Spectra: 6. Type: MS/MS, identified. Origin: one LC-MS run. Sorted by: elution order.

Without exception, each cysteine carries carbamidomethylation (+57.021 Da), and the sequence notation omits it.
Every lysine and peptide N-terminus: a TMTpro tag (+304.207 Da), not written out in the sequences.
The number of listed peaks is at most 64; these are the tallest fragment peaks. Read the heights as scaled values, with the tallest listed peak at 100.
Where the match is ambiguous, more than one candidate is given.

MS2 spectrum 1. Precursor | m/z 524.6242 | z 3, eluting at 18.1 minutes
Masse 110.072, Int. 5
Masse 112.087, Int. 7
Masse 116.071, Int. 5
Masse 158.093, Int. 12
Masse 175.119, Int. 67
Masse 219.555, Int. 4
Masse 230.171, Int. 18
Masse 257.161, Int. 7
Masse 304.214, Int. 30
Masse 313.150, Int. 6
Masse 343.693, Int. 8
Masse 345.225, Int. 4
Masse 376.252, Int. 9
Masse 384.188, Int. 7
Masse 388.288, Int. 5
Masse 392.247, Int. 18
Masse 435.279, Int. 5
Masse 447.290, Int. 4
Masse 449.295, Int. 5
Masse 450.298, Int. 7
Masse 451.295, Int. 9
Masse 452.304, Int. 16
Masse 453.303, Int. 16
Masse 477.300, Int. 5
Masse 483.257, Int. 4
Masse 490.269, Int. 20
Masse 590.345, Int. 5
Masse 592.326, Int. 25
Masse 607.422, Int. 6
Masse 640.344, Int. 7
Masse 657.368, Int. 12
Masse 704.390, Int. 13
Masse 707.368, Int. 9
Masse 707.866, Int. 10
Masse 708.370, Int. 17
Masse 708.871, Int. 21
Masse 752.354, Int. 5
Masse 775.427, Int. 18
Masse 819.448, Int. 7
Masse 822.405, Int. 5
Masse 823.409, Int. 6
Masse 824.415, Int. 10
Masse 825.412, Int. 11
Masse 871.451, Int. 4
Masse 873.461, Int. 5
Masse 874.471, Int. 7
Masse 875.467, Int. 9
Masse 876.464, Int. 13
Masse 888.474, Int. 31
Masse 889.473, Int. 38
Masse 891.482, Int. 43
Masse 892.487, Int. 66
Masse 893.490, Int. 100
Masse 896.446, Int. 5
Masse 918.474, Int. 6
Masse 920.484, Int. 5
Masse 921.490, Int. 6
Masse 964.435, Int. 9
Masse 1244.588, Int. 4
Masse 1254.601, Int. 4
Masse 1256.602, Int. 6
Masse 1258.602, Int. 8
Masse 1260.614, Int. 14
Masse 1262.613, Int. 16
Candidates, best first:
1. ATDCPDKR at M+1 | 99%
Peak assignments: y1 = 175.12 | y2 = 607.42 | y2^2 = 304.21 | y5^2 = 490.27 | b1 = 376.25 | b2 = 477.30 | b3 = 592.33 | b4 = 752.35 | b6 = 964.44 | y1-NH3 = 158.09 | imm R-NH3 = 112.09

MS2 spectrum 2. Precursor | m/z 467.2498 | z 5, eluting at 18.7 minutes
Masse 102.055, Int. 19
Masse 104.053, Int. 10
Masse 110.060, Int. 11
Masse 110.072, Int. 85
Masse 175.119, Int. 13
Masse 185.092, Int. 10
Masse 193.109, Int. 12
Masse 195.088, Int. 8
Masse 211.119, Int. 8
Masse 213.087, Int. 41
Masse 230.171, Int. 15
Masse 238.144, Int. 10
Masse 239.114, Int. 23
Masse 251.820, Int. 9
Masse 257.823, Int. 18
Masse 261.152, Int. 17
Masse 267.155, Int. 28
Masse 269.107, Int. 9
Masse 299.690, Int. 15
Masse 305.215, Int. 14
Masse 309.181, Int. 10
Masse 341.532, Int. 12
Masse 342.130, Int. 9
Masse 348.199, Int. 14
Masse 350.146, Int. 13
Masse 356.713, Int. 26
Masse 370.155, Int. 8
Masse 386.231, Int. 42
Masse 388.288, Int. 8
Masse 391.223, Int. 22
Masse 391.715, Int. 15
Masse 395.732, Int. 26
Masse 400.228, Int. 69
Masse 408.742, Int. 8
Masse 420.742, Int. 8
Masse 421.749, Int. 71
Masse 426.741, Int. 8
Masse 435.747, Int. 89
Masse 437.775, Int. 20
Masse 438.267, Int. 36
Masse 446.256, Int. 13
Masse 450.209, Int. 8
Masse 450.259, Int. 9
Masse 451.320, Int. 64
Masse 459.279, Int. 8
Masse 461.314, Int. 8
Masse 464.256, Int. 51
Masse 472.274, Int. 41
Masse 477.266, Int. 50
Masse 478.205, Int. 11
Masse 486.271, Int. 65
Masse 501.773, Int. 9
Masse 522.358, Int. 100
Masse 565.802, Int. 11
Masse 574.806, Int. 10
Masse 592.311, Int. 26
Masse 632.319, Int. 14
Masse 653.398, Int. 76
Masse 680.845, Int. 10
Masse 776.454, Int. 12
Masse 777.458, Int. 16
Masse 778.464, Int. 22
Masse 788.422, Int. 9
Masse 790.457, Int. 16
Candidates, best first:
1. RHNSATPDEQTHMAK at M+1 | 99%
Peak assignments: y1 = 451.32 | y2 = 522.36 | y3 = 653.40 | y4 = 790.46 | y4^2 = 395.73 | y5^2 = 446.26 | y7^2 = 574.81 | y8^2 = 632.32 | y9^2 = 680.85 | b1 = 461.31 | b2^2 = 299.69 | b3^2 = 356.71 | b3^3 = 238.14 | b4^2 = 400.23 | b4^3 = 267.16 | b5^2 = 435.75 | b6^2 = 486.27 | b8^2 = 592.31 | y6-NH3^2 = 501.77 | y7-H2O^2 = 565.80 | b3-NH3^2 = 348.20 | b4-H2O^2 = 391.22 | b4-NH3^2 = 391.72 | b5-H2O^2 = 426.74 | b6-H2O^2 = 477.27 | int PD-CO = 185.09 | int TH-CO = 211.12 | int PD = 213.09 | int TH = 239.11 | int HM = 269.11 | int PDE = 342.13 | int THM = 370.16 | imm E = 102.06 | imm M = 104.05 | imm H = 110.07 | tag ion = 305.22

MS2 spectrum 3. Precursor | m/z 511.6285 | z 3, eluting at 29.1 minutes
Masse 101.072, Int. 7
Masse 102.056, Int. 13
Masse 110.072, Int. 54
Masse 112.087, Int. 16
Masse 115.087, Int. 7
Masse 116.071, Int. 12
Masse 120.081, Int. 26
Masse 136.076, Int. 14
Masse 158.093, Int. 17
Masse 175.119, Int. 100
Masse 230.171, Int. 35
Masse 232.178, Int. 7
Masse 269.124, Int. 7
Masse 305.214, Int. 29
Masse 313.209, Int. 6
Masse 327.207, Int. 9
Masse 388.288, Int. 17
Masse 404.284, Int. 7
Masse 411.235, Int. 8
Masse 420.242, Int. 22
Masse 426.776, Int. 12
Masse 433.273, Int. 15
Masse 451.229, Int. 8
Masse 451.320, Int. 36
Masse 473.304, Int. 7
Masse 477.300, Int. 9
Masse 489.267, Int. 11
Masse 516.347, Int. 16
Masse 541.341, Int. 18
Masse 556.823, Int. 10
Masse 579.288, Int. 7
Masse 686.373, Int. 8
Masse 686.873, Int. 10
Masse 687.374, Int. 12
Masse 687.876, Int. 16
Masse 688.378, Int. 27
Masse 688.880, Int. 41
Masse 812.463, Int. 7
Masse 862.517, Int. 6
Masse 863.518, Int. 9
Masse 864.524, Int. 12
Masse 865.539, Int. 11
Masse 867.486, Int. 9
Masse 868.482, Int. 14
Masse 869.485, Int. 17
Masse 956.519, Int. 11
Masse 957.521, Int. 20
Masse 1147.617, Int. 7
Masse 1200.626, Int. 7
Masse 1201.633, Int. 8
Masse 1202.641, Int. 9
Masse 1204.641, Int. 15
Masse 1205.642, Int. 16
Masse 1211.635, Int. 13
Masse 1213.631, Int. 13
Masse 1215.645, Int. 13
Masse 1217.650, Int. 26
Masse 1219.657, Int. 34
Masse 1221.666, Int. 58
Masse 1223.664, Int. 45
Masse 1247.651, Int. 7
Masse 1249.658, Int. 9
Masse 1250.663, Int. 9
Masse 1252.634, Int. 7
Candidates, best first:
1. DKTQFER at M+1 | 98%
Peak assignments: y1 = 175.12 | y3 = 451.23 | y4 = 579.29 | y6^2 = 556.82 | b1 = 420.24 | b2^2 = 426.78 | b3^2 = 477.30 | y1-NH3 = 158.09 | imm Q = 101.07 | imm E = 102.06 | imm R-NH3 = 112.09 | imm F = 120.08 | tag ion = 305.21

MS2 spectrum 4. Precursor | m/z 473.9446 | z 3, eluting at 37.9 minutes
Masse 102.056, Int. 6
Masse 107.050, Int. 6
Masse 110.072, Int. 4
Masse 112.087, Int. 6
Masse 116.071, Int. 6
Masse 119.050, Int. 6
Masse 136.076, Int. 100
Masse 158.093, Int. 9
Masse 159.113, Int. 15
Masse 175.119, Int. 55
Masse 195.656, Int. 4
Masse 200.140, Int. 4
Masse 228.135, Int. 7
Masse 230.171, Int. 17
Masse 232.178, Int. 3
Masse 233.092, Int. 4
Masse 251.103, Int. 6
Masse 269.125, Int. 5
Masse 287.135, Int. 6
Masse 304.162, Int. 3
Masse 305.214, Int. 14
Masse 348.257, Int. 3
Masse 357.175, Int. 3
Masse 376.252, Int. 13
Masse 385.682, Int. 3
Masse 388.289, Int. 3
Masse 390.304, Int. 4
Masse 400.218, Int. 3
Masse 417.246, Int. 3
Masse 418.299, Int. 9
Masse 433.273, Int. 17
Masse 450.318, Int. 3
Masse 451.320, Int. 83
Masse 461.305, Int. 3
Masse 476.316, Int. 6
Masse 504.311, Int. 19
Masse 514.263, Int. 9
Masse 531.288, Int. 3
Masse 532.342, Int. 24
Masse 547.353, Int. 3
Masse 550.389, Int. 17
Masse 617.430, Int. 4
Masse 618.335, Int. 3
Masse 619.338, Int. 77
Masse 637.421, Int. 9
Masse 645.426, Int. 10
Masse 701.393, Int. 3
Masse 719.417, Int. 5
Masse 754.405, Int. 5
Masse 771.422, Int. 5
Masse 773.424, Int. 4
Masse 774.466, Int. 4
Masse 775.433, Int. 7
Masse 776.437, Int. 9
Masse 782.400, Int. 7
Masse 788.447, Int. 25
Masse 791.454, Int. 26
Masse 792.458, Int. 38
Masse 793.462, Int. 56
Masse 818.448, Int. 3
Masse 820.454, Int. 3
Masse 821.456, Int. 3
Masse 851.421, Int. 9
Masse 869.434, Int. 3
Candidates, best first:
1. AGADYSVK at M+1 | 99%
Peak assignments: y1 = 451.32 | y2 = 550.39 | y3 = 637.42 | b1 = 376.25 | b2 = 433.27 | b3 = 504.31 | b4 = 619.34 | b5 = 782.40 | b6 = 869.43 | b6-H2O = 851.42 | a1 = 348.26 | a3 = 476.32 | a5 = 754.41 | int YS-H2O = 233.09 | int YS = 251.10 | imm Y = 136.08 | tag ion = 305.21

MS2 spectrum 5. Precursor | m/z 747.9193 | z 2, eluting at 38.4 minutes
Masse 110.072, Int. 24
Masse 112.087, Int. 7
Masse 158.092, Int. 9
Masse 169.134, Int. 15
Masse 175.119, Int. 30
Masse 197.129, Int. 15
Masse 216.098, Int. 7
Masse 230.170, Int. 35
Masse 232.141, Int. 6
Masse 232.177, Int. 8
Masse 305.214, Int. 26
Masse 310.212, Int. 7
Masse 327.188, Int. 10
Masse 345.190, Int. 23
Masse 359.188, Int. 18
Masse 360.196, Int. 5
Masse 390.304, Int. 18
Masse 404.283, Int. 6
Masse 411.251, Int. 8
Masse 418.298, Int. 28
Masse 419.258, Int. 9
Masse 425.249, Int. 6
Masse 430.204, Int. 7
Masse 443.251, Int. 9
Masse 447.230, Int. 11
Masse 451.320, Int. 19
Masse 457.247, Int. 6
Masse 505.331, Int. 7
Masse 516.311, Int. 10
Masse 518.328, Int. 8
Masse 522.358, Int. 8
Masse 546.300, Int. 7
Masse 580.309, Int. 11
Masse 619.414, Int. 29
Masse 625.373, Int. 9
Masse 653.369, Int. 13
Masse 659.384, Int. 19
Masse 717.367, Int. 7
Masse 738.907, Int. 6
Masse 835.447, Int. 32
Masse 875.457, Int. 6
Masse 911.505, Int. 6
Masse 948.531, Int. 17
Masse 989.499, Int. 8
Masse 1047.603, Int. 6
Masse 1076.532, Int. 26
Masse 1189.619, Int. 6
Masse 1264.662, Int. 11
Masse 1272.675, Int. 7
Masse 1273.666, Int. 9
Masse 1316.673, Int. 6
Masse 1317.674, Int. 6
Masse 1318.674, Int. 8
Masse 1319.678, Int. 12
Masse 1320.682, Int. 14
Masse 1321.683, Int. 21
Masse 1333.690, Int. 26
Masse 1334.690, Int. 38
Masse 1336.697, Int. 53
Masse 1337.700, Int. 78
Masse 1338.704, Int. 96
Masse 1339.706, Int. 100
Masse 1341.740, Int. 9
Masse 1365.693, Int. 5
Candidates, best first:
1. ISNSEIVSQGR at M+1 | 99%
Peak assignments: y1 = 175.12 | y2 = 232.14 | y3 = 360.20 | y4 = 447.23 | y5 = 546.30 | y6 = 659.38 | y8 = 875.46 | y9 = 989.50 | y10 = 1076.53 | b1 = 418.30 | b2 = 505.33 | b5 = 835.45 | b6 = 948.53 | b7 = 1047.60 | y1-NH3 = 158.09 | y4-NH3 = 430.20 | a1 = 390.30 | p-NH3^2 = 738.91 | imm R-NH3 = 112.09 | tag ion = 305.21

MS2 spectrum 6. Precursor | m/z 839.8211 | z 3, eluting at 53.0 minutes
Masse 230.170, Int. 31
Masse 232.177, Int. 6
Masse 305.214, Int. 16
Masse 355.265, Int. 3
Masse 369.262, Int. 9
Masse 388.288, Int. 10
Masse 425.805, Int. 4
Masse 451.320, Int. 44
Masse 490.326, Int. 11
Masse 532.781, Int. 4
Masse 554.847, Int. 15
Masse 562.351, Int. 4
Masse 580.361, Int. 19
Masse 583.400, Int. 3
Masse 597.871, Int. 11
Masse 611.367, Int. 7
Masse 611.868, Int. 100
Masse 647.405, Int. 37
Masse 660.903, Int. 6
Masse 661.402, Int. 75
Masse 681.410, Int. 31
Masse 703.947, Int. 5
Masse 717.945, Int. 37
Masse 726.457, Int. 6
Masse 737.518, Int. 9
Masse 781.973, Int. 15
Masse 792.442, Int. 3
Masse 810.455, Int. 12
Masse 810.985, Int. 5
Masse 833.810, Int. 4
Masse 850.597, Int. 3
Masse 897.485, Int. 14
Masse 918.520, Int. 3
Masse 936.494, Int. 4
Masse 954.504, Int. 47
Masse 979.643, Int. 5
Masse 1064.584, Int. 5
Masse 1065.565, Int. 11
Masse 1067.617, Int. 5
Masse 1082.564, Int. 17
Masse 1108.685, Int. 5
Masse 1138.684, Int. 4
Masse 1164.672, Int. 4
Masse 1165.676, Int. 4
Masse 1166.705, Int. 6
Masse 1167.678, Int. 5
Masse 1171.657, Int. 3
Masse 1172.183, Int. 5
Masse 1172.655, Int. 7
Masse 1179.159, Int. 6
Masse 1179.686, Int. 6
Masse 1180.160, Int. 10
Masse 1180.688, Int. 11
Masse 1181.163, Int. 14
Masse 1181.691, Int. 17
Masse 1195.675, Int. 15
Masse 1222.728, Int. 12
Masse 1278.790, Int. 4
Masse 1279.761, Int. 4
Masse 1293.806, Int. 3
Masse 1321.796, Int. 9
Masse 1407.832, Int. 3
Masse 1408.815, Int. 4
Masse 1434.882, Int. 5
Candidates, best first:
1. KIEENVLQGSETEK at M+1 | 99%
Peak assignments: y1 = 451.32 | y2 = 580.36 | y3 = 681.41 | y4 = 810.46 | y5 = 897.49 | y6 = 954.50 | y7 = 1082.56 | b1 = 737.52 | b1^2 = 369.26 | b2 = 850.60 | b2^2 = 425.81 | b3 = 979.64 | b3^2 = 490.33 | b4 = 1108.69 | b4^2 = 554.85 | b5 = 1222.73 | b5^2 = 611.87 | b6 = 1321.80 | b6^2 = 661.40 | b7 = 1434.88 | b7^2 = 717.95 | b8^2 = 781.97 | b11^2 = 918.52 | y2-H2O = 562.35 | y4-H2O = 792.44 | y6-H2O = 936.49 | y7-H2O^2 = 532.78 | a6 = 1293.81 | p-NH3^3 = 833.81 | tag ion = 305.21

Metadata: The sample originates from Arabidopsis thaliana. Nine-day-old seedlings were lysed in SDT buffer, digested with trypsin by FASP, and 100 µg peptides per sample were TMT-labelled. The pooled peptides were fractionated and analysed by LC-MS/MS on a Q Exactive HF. Conditions of this sample: material: seedlings; medium: MS solid medium. The proteins had been digested by trypsin. How were the spectra acquired? On Q Exactive HF, using HCD.